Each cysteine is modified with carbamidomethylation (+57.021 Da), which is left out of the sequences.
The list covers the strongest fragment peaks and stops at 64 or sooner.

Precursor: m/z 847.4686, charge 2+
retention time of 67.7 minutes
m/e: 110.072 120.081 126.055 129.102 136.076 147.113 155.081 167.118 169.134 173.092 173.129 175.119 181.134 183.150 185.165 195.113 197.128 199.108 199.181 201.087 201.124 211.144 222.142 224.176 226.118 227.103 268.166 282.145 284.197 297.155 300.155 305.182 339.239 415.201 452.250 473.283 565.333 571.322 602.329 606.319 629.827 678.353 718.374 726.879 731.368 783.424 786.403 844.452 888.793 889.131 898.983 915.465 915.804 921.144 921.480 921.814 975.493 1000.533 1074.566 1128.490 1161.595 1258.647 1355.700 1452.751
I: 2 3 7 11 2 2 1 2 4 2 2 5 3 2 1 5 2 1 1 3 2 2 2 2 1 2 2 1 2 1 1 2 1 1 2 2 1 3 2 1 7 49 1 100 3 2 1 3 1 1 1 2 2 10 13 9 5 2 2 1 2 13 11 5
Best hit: KLPPPSVMIEEINAR (confident)
Molecular formula: C75H128N20O22S
Error: -0.4 ppm
Explained intensity: 65%
Backbone bonds with an ion: 12 of 14
From protein: Flavin-containing monooxygenase 1 (FMO1, Q01740)
Protein's organism: Homo sapiens
Observed mass: 1692.923 Da
Order not shown by the fragments: I12-A14
Peak labels: 167.118 (internal-PP-CO), 175.119 (y1), 183.150 (internal-LP-CO), 195.113 (internal-PP), 211.144 (internal-LP), 224.176 (b2-H2O), 282.145 (internal-PPS), 339.239 (b3), 415.201 (internal-PSVM), 473.283 (y4), 602.329 (y5), 629.827 (y11 2+), 678.353 (y12 2+), 726.879 (y13 2+), 731.368 (y6), 783.424 (y14 2+), 844.452 (y7), 975.493 (y8), 1074.566 (y9), 1161.595 (y10), 1258.647 (y11), 1355.700 (y12), 1452.751 (y13)

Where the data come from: Species of origin: Homo sapiens. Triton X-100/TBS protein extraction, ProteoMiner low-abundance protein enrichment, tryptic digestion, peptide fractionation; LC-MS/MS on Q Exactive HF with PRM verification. Sample details: material: kidney tissue; method: LC-MS/MS, Q Exactive HF. Spectra were acquired by HCD fragmentation.